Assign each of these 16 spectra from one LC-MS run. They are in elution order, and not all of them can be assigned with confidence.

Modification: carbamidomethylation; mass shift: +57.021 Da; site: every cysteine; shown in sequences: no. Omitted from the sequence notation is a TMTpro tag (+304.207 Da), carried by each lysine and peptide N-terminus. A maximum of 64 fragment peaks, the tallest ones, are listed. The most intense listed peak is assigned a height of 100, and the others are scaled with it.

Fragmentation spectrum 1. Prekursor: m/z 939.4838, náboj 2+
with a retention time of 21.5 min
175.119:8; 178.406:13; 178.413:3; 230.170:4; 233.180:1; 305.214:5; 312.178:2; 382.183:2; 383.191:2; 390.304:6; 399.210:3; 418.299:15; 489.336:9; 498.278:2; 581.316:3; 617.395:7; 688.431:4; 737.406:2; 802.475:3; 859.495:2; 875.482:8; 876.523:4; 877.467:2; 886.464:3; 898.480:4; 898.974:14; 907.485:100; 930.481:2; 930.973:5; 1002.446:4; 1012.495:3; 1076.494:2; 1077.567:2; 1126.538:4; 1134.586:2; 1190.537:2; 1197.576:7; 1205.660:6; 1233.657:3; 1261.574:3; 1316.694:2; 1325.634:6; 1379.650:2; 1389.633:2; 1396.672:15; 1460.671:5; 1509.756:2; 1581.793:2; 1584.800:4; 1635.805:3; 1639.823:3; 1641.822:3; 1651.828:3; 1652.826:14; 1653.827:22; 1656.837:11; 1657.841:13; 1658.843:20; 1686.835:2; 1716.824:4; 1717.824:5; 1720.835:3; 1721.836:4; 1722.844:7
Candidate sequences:
  LAQANGW(+31.99)GVM(+15.99)VSHR 90%
What each peak is:
- 175.12: y1
- 312.18: y2
- 399.21: y3
- 498.28: y4
- 1076.49: y9
- 1190.54: y10
- 1261.57: y11
- 1389.63: y12
- 1460.67: y13
- 418.30: b1
- 489.34: b2
- 617.40: b3
- 688.43: b4
- 802.48: b5
- 859.50: b6
- 1077.57: b7
- 1134.59: b8
- 1233.66: b9
- 382.18: y3-NH3
- 581.32: y5-CH4SO
- 737.41: y7-CH4SO
- 1002.45: y8-NH3
- 1012.50: y9-CH4SO
- 1126.54: y10-CH4SO
- 1197.58: y11-CH4SO
- 1325.63: y12-CH4SO
- 1396.67: y13-CH4SO
- 1316.69: b10-CH4SO
- 1686.84: b13-NH3
- 390.30: a1
- 1205.66: a9
- 907.49: precursor-CH4SO++
- 930.48: precursor-H2O++
- 930.97: precursor-NH3++
- 305.21: intact tag

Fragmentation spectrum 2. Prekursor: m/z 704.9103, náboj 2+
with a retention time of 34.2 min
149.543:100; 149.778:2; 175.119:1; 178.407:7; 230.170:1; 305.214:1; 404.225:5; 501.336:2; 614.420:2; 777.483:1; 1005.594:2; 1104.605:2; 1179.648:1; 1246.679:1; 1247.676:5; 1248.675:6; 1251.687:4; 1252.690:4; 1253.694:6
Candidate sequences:
  PVIYIDQTR 85%
What each peak is:
- 175.12: y1
- 404.23: y3
- 501.34: b2
- 614.42: b3
- 777.48: b4
- 1005.59: b6
- 305.21: intact tag

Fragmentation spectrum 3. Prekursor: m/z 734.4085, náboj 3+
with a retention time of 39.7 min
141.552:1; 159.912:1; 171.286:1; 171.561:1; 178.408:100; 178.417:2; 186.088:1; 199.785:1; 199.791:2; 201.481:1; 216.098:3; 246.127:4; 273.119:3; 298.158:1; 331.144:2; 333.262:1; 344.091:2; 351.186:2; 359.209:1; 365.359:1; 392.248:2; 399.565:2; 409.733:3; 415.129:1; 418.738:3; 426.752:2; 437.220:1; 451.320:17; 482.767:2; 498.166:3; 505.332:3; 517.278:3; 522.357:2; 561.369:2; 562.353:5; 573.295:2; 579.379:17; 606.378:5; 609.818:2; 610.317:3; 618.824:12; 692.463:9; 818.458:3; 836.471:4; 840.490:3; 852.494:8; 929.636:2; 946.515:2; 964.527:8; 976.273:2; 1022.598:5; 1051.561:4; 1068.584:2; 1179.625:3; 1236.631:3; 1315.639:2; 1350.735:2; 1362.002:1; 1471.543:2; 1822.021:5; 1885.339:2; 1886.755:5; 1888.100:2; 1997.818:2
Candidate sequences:
  SLTETQSQGLCLQK 99%
What each peak is:
- 451.32: y1
- 579.38: y2
- 692.46: y3
- 852.49: y4
- 426.75: y4++
- 1022.60: y6
- 392.25: b1
- 505.33: b2
- 606.38: b3
- 836.47: b5
- 964.53: b6
- 1051.56: b7
- 1179.63: b8
- 1236.63: b9
- 561.37: y2-H2O
- 562.35: y2-NH3
- 818.46: b5-H2O
- 946.52: b6-H2O
- 273.12: int SQG
- 331.14: int GLC

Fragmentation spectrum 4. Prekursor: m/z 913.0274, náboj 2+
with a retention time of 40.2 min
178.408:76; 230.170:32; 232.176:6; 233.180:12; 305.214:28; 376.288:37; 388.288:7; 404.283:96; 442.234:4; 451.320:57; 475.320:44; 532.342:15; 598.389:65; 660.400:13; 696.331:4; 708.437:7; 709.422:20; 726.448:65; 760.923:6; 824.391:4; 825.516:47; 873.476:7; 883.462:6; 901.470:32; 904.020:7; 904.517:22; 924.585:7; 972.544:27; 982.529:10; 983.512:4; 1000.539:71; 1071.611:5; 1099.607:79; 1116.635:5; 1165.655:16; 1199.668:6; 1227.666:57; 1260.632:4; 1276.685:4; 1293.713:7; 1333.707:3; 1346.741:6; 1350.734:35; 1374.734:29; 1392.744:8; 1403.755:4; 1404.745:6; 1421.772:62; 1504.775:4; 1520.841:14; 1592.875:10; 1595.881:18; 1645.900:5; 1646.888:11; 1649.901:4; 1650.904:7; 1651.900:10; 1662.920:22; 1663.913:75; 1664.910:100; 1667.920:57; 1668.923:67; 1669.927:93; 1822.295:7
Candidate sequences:
  VAGQD(-18.01)GSVVQFK 55%
  VAGQDGS(-18.01)VVQFK 30%
The site of the modification is ambiguous.
What each peak is (top candidate):
- 451.32: y1
- 598.39: y2
- 726.45: y3
- 825.52: y4
- 924.59: y5
- 1165.66: y8
- 1293.71: y9
- 1350.73: y10
- 1421.77: y11
- 404.28: b1
- 475.32: b2
- 532.34: b3
- 660.40: b4
- 901.47: b7
- 1000.54: b8
- 1099.61: b9
- 1227.67: b10
- 1374.73: b11
- 708.44: y3-H2O
- 709.42: y3-NH3
- 1276.69: y9-NH3
- 1333.71: y10-NH3
- 1403.76: y11-H2O
- 1404.75: y11-NH3
- 883.46: b7-H2O
- 982.53: b8-H2O
- 983.51: b8-NH3
- 376.29: a1
- 873.48: a7
- 972.54: a8
- 1071.61: a9
- 1199.67: a10
- 1346.74: a11
- 904.02: precursor-H2O++
- 904.52: precursor-NH3++
- 305.21: intact tag

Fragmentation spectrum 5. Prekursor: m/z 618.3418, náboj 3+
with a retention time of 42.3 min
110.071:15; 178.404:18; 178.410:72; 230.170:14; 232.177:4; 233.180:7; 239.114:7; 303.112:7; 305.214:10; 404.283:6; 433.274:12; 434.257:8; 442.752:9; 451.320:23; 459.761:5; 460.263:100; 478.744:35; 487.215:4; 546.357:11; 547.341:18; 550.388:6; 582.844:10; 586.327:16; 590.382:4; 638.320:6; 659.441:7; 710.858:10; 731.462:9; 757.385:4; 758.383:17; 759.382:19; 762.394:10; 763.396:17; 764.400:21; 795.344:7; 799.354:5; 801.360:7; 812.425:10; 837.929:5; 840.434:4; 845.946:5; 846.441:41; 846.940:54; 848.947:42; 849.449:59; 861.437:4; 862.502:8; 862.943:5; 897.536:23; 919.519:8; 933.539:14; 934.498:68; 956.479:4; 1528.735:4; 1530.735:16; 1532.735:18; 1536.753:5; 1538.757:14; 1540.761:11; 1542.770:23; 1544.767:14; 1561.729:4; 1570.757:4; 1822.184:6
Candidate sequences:
  QLICDPSYVK + a sodium ion in place of a proton (+21.982 Da) (site open) 40%
What each peak is:
- 451.32: y1
- 550.39: y2
- 897.54: y5
- 433.27: b1
- 546.36: b2
- 659.44: b3
- 956.48: b5
- 305.21: intact tag

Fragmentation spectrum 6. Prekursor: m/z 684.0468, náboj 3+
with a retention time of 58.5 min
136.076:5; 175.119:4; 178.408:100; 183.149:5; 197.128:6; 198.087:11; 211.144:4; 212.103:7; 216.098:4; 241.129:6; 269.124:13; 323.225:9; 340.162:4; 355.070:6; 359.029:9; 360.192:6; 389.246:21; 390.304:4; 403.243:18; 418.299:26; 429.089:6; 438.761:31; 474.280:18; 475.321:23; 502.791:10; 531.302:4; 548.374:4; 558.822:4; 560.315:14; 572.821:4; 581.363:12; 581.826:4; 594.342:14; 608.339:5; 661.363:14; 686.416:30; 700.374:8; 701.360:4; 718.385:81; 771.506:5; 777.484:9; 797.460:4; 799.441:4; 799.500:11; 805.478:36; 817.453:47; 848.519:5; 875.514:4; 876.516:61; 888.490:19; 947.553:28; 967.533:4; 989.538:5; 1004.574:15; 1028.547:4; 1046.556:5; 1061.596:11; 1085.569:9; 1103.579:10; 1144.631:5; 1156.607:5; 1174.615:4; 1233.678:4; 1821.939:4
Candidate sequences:
  IYE(-18.01)LAAGGTAVGTGLNTR 90%
What each peak is:
- 175.12: y1
- 560.32: y5
- 661.36: y6
- 718.39: y7
- 817.45: y8
- 888.49: y9
- 989.54: y10
- 1046.56: y11
- 1103.58: y12
- 1174.62: y13
- 418.30: b1
- 581.36: b2
- 805.48: b4
- 876.52: b5
- 947.55: b6
- 1004.57: b7
- 1061.60: b8
- 1233.68: b10
- 700.37: y7-H2O
- 701.36: y7-NH3
- 799.44: y8-H2O
- 1028.55: y11-H2O
- 1085.57: y12-H2O
- 1156.61: y13-H2O
- 1144.63: b9-H2O
- 390.30: a1
- 777.48: a4
- 848.52: a5
- 198.09: int NT-H2O
- 216.10: int NT
- 136.08: immonium Y

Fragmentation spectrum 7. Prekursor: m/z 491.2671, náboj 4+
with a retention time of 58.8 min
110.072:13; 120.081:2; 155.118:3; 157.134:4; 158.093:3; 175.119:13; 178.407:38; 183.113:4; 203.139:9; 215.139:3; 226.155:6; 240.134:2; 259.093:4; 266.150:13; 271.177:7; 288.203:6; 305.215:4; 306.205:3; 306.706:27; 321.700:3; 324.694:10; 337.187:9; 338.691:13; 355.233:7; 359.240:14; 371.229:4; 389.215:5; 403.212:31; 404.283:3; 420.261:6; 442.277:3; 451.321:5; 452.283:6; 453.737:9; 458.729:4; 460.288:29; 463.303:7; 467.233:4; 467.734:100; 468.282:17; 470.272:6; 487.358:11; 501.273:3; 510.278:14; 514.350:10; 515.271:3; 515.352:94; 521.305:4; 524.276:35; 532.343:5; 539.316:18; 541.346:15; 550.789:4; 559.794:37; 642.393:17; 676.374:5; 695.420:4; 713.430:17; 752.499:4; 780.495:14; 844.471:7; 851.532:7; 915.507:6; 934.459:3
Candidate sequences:
  FSHEEIAMAT(-18.01)VTALR 70%
  FSHEEIAMATVT(-18.01)ALR 15%
The site of the modification is ambiguous.
What each peak is (top candidate):
- 175.12: y1
- 288.20: y2
- 359.24: y3
- 460.29: y4
- 642.39: y6
- 321.70: y6++
- 713.43: y7
- 844.47: y8
- 915.51: y9
- 452.28: b1
- 539.32: b2
- 676.37: b3
- 338.69: b3++
- 403.21: b4++
- 934.46: b5
- 467.73: b5++
- 524.28: b6++
- 559.79: b7++
- 158.09: y1-NH3
- 271.18: y2-NH3
- 442.28: y4-H2O
- 541.35: y5-H2O
- 695.42: y7-H2O
- 521.31: b2-H2O
- 458.73: b5-H2O++
- 515.27: b6-H2O++
- 550.79: b7-H2O++
- 155.12: int T(-18.01)V-CO
- 183.11: int T(-18.01)V
- 259.09: int EE
- 110.07: immonium H
- 120.08: immonium F
- 305.22: intact tag

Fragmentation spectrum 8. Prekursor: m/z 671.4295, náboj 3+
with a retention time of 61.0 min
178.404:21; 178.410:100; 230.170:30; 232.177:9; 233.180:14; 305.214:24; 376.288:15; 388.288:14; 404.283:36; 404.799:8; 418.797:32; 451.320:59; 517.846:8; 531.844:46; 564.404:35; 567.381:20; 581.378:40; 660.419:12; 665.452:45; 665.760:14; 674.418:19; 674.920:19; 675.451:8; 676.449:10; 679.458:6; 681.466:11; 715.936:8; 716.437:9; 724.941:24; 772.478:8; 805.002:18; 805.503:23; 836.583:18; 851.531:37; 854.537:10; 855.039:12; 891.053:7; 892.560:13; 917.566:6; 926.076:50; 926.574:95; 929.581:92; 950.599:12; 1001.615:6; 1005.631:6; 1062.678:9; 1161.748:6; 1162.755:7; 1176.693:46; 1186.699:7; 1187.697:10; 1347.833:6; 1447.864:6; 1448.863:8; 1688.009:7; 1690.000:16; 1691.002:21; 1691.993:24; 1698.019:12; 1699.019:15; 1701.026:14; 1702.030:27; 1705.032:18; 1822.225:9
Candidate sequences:
  VKPEVWTLK 99%
What each peak is:
- 451.32: y1
- 564.40: y2
- 665.45: y3
- 851.53: y4
- 950.60: y5
- 1176.69: y7
- 805.00: y8++
- 404.28: b1
- 836.58: b2
- 418.80: b2++
- 1062.68: b4
- 531.84: b4++
- 1161.75: b5
- 581.38: b5++
- 1347.83: b6
- 674.42: b6++
- 1448.86: b7
- 724.94: b7++
- 715.94: b7-H2O++
- 772.48: b8-H2O++
- 376.29: a1
- 305.21: intact tag
- 674.92: b6++ iso1
- 716.44: b7-H2O++ iso1
- 805.50: y8++ iso1
- 1162.76: b5 iso1

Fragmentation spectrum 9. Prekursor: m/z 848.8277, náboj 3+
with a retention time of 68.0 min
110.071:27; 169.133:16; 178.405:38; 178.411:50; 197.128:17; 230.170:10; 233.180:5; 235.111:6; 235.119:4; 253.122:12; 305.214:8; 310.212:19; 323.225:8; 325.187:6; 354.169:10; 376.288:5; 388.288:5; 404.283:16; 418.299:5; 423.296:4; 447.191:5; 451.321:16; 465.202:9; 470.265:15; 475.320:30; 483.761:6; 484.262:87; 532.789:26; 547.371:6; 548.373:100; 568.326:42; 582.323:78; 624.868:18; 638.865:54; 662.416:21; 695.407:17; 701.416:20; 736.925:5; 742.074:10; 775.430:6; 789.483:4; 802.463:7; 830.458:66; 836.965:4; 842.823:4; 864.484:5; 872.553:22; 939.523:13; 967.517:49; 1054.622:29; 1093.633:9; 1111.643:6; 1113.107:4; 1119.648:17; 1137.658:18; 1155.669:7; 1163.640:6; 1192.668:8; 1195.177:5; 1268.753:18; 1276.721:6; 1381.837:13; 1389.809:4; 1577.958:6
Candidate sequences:
  VAPEEHPVLLT(-18.01)EAPLNPK 65%
  VAPEEHPVLLTE(-18.01)APLNPK 25%
The site of the modification is ambiguous.
What each peak is (top candidate):
- 451.32: y1
- 548.37: y2
- 662.42: y3
- 872.55: y5
- 1155.67: y8
- 1268.75: y9
- 1381.84: y10
- 1577.96: y12
- 789.48: y12++
- 404.28: b1
- 475.32: b2
- 701.42: b4
- 830.46: b5
- 967.52: b6
- 484.26: b6++
- 532.79: b7++
- 1163.64: b8
- 582.32: b8++
- 1276.72: b9
- 638.87: b9++
- 1389.81: b10
- 695.41: b10++
- 736.93: b11++
- 836.97: b13++
- 1054.62: y7-H2O
- 1137.66: y8-H2O
- 376.29: a1
- 802.46: a5
- 939.52: a6
- 842.82: precursor-H2O+++
- 169.13: int PV-CO
- 197.13: int PV
- 235.12: int HP
- 310.21: int PVL
- 325.19: int PLN
- 423.30: int PVLL
- 110.07: immonium H
- 305.21: intact tag

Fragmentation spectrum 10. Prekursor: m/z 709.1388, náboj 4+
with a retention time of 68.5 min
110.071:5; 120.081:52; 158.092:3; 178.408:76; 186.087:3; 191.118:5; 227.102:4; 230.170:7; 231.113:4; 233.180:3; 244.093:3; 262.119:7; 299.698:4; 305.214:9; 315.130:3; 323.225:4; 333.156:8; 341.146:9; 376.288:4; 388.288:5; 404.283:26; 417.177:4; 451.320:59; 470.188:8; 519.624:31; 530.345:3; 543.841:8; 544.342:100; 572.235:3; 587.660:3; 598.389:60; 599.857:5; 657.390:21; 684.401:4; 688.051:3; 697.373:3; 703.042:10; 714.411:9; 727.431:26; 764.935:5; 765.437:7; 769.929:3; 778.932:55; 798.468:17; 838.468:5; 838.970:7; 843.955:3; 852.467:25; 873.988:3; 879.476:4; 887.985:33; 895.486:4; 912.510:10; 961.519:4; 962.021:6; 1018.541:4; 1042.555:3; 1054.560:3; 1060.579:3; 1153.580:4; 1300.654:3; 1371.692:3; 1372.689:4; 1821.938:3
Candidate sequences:
  VPD(-18.01)GKPENEFAFNAEFK 85%
What each peak is:
- 451.32: y1
- 598.39: y2
- 299.70: y2++
- 727.43: y3
- 798.47: y4
- 912.51: y5
- 404.28: b1
- 544.34: b5++
- 657.39: b7++
- 714.41: b8++
- 778.93: b9++
- 852.47: b10++
- 887.99: b11++
- 961.52: b12++
- 1018.54: b13++
- 895.49: y5-NH3
- 1042.56: y6-NH3
- 769.93: b9-H2O++
- 843.96: b10-NH3++
- 879.48: b11-NH3++
- 376.29: a1
- 158.09: int NA-CO
- 186.09: int NA
- 227.10: int PE
- 244.09: int EN
- 262.12: int FN
- 315.13: int NAE
- 333.16: int AFN
- 341.15: int PEN
- 470.19: int PENE
- 684.40: int PD(-18.01)GK
- 120.08: immonium F
- 305.21: intact tag
- 962.02: b12++ iso1

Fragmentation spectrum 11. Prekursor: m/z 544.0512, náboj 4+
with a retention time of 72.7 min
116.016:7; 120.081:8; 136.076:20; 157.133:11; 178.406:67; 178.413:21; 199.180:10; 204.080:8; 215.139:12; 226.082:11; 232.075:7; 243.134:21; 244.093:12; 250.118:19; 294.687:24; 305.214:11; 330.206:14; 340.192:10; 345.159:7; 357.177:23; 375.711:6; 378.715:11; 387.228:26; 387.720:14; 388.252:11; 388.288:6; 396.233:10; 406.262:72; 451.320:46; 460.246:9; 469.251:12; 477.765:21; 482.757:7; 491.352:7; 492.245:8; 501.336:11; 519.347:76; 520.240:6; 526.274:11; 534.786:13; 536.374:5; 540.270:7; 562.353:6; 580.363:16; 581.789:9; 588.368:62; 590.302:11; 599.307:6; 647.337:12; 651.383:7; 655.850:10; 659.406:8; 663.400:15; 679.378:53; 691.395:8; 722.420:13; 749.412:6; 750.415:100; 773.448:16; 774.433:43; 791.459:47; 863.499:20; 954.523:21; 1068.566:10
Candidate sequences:
  TICAILENYQT(-18.01)EK 90%
What each peak is:
- 451.32: y1
- 580.36: y2
- 663.40: y3
- 791.46: y4
- 396.23: y4++
- 954.52: y5
- 477.77: y5++
- 1068.57: y6
- 534.79: y6++
- 599.31: y7++
- 655.85: y8++
- 406.26: b1
- 519.35: b2
- 679.38: b3
- 750.42: b4
- 863.50: b5
- 562.35: y2-H2O
- 773.45: y4-H2O
- 774.43: y4-NH3
- 387.23: y4-H2O++
- 387.72: y4-NH3++
- 469.25: y5-NH3++
- 526.27: y6-NH3++
- 590.30: y7-H2O++
- 647.34: y8-NH3++
- 501.34: b2-H2O
- 491.35: a2
- 651.38: a3
- 722.42: a4
- 204.08: int CA-CO
- 215.14: int LE-CO
- 226.08: int EN-H2O
- 232.08: int CA
- 243.13: int LE
- 244.09: int EN
- 345.16: int ICA
- 357.18: int LEN
- 520.24: int LENY
- 136.08: immonium Y
- 305.21: intact tag

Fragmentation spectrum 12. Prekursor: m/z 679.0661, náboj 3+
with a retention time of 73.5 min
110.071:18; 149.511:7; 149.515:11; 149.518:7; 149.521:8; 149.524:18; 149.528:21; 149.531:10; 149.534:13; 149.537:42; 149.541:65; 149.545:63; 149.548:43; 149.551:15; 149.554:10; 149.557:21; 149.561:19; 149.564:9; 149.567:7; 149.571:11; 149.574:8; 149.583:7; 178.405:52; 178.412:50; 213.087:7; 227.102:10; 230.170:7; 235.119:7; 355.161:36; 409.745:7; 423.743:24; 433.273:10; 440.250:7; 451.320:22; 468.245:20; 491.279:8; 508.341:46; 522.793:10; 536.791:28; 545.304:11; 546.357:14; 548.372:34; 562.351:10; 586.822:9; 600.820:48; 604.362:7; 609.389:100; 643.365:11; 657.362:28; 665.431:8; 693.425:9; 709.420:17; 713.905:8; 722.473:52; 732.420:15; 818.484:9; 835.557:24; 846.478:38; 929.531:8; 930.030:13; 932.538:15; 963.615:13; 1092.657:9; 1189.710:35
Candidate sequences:
  QLFH(+15.99)PEQLITGK 65%
What each peak is:
- 451.32: y1
- 508.34: y2
- 609.39: y3
- 722.47: y4
- 835.56: y5
- 963.62: y6
- 1092.66: y7
- 1189.71: y8
- 433.27: b1
- 546.36: b2
- 693.43: b3
- 846.48: b4
- 423.74: b4++
- 536.79: b6++
- 600.82: b7++
- 657.36: b8++
- 713.91: b9++
- 665.43: a3
- 818.48: a4
- 227.10: int PE
- 355.16: int PEQ
- 468.25: int PEQL
- 110.07: immonium H

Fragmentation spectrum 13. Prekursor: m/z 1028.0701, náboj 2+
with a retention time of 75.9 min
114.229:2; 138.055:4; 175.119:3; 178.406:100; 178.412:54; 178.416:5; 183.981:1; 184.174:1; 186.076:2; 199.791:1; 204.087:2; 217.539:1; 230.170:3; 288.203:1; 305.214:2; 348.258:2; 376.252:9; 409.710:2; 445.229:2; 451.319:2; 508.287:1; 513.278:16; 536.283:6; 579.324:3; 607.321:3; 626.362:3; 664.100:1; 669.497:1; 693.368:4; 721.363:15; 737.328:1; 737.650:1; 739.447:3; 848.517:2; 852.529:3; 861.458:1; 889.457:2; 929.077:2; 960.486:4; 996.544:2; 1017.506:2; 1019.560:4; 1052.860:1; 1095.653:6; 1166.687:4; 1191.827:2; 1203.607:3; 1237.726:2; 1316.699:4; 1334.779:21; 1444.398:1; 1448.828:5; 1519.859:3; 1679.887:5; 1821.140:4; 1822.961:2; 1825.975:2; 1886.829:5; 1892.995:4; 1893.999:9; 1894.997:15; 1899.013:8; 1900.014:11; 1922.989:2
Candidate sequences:
  ACANPAAGSVILLE(-18.01)NLR 85%
What each peak is:
- 175.12: y1
- 288.20: y2
- 513.28: y4
- 626.36: y5
- 739.45: y6
- 852.53: y7
- 1095.65: y10
- 1166.69: y11
- 1237.73: y12
- 1334.78: y13
- 1448.83: y14
- 1519.86: y15
- 1679.89: y16
- 376.25: b1
- 536.28: b2
- 607.32: b3
- 721.36: b4
- 889.46: b6
- 960.49: b7
- 1017.51: b8
- 1203.61: b10
- 1316.70: b11
- 348.26: a1
- 508.29: a2
- 579.32: a3
- 693.37: a4
- 861.46: a6
- 1019.56: precursor-NH3++
- 305.21: intact tag

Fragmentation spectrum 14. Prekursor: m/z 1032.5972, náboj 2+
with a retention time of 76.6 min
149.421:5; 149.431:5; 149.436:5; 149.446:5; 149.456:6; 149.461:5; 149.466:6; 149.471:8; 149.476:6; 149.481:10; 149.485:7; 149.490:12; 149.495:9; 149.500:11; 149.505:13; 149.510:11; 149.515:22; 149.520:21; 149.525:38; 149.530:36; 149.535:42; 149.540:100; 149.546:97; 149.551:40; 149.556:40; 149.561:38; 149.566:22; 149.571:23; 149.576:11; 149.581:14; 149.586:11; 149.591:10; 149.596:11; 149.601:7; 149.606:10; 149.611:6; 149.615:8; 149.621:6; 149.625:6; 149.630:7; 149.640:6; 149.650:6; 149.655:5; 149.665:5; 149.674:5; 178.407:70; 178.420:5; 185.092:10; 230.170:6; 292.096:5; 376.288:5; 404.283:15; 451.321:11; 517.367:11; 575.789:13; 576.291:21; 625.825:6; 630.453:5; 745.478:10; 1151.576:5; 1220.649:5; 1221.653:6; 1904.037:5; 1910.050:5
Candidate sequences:
  VLIDVGTGYYVEK 55%
What each peak is:
- 451.32: y1
- 1220.65: y8
- 404.28: b1
- 517.37: b2
- 630.45: b3
- 745.48: b4
- 376.29: a1
- 1221.65: y8 iso1

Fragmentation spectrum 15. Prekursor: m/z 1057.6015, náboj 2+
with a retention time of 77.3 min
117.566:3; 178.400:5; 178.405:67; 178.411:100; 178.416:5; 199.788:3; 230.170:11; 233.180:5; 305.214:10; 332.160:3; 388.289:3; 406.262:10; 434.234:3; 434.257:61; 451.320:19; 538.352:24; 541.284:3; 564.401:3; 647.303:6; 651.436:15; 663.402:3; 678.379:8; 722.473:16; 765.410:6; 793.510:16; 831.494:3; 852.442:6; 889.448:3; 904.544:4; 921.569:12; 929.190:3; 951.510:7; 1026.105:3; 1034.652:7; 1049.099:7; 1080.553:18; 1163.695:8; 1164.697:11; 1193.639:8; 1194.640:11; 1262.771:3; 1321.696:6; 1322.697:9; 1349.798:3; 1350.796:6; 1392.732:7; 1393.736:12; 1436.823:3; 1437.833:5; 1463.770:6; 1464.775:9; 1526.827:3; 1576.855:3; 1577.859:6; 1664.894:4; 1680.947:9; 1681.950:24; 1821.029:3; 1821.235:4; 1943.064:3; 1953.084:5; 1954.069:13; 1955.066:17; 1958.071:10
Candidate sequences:
  EPFSSVEIQAALSK 99%
What each peak is:
- 451.32: y1
- 538.35: y2
- 651.44: y3
- 722.47: y4
- 793.51: y5
- 921.57: y6
- 1034.65: y7
- 1163.70: y8
- 1262.77: y9
- 1349.80: y10
- 1436.82: y11
- 1680.95: y13
- 434.26: b1
- 678.38: b3
- 765.41: b4
- 852.44: b5
- 951.51: b6
- 1080.55: b7
- 1193.64: b8
- 1321.70: b9
- 1392.73: b10
- 1463.77: b11
- 1576.86: b12
- 904.54: y6-NH3
- 406.26: a1
- 1049.10: precursor-NH3++
- 332.16: int PFS
- 647.30: int PFSSVE
- 305.21: intact tag
- 1164.70: y8 iso1
- 1194.64: b8 iso1
- 1322.70: b9 iso1
- 1393.74: b10 iso1
- 1437.83: y11 iso1
- 1464.78: b11 iso1

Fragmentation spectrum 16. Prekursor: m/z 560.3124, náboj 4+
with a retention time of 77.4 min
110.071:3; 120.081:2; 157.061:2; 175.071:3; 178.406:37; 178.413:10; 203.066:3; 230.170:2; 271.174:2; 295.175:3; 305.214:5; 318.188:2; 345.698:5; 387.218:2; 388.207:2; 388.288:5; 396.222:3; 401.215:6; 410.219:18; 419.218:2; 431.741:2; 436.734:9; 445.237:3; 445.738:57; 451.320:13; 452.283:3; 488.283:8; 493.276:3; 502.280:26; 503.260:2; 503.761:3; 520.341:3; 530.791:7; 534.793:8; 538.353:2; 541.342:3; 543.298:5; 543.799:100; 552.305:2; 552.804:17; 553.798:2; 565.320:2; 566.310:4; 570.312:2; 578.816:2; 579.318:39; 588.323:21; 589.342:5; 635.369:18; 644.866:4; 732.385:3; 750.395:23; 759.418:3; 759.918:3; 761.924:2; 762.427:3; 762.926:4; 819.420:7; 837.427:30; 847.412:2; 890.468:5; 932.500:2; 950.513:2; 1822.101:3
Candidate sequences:
  FHTEALTALLSDD(-18.01)SK 85%
  FHTEALTALLSDDS(-18.01)K 5%
The site of the modification is ambiguous.
What each peak is (top candidate):
- 451.32: y1
- 538.35: y2
- 635.37: y3
- 318.19: y3++
- 750.40: y4
- 837.43: y5
- 419.22: y5++
- 950.51: y6
- 452.28: b1
- 589.34: b2
- 295.18: b2++
- 345.70: b3++
- 410.22: b4++
- 890.47: b5
- 445.74: b5++
- 502.28: b6++
- 552.80: b7++
- 588.32: b8++
- 644.87: b9++
- 520.34: y2-H2O
- 732.39: y4-H2O
- 932.50: y6-H2O
- 401.22: b4-H2O++
- 436.73: b5-H2O++
- 493.28: b6-H2O++
- 543.80: b7-H2O++
- 579.32: b8-H2O++
- 175.07: int SD-CO
- 203.07: int SD
- 110.07: immonium H
- 120.08: immonium F
- 305.21: intact tag

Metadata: In terms of species, the sample is from Homo sapiens. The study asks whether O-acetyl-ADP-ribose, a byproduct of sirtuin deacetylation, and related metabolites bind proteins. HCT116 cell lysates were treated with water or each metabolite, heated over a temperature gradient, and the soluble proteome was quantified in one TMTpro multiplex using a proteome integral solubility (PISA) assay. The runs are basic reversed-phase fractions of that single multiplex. The sample: strain: HCT116; material: cell lysate; extract: soluble fraction after 48-58 °C heat gradient; multiplexed treatments: water control, O-acetyl-ADP-ribose, ADP-ribose, nicotinamide, NAD, AMP (1 mM each). Protease: trypsin. MS2 spectra: HCD, acquired on Orbitrap Fusion Lumos.